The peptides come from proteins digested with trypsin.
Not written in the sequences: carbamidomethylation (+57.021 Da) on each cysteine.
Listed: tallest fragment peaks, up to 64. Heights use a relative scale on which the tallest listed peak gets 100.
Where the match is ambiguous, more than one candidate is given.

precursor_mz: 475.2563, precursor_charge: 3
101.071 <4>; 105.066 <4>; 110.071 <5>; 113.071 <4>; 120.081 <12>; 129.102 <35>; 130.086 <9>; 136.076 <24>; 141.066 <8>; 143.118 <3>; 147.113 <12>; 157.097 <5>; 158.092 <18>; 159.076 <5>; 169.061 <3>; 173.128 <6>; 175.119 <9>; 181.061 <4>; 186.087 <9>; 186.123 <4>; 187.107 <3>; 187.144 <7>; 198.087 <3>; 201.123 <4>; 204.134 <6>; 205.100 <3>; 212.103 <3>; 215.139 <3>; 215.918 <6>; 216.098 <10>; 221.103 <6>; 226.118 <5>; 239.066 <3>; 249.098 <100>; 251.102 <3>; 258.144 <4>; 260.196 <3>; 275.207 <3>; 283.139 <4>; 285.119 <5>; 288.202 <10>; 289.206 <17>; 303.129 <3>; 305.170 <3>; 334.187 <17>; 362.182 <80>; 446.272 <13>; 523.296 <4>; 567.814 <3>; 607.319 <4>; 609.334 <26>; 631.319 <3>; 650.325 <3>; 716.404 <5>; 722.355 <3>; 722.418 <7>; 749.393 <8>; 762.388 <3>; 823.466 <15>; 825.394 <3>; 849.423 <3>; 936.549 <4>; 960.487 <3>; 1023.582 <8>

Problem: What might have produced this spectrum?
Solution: NASQSITIYGNKK
Estimated confidence: secure, 99%

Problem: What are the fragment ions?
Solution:
* 101.071 = imm(Q)
* 129.102 = y1-H2O+
* 130.086 = y1-NH3+
* 136.076 = imm(Y)
* 147.113 = y1+
* 158.092 = a2+
* 169.061 = b2-NH3+
* 186.087 = b2+
* 275.207 = y2+
* 285.119 = SQS-H2O internal
* 303.129 = SQS internal
* 305.170 = y5++
* 446.272 = y4+
* 567.814 = y10-NH3++
* 609.334 = y5+
* 722.418 = y6+
* 823.466 = y7+
* 936.549 = y8+
* 1023.582 = y9+

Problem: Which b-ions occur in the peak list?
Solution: b2.

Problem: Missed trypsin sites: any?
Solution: 1 found, after K12.